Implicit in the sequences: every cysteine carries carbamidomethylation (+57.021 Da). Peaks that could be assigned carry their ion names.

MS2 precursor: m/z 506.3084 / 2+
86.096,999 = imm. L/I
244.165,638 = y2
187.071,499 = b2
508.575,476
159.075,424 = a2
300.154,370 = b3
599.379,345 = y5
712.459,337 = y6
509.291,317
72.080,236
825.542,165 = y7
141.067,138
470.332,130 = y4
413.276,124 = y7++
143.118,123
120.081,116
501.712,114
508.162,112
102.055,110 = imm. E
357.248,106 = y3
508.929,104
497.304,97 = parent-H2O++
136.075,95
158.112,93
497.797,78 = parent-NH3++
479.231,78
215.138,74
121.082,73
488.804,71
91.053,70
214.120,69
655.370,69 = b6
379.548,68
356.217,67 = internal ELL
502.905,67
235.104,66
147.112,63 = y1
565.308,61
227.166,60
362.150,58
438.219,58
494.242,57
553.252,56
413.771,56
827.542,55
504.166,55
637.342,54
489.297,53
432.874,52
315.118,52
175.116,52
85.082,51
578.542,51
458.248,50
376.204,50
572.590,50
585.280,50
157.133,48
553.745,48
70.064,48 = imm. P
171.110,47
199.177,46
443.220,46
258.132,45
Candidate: GELLELLPK
Certainty: 0.99
Formula: C47H82N10O14
Calculated mass: 1010.6012 Da
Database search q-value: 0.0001
Observed mass: 1010.602 Da
Stretches of unproven order: G1-E2

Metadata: The origin of the sample is Pseudomonas taiwanensis. Conditions of this sample: strain: VLB120; material: cells. The protease used was trypsin. Acquired on 6550 iFunnel Q-TOF LC/MS.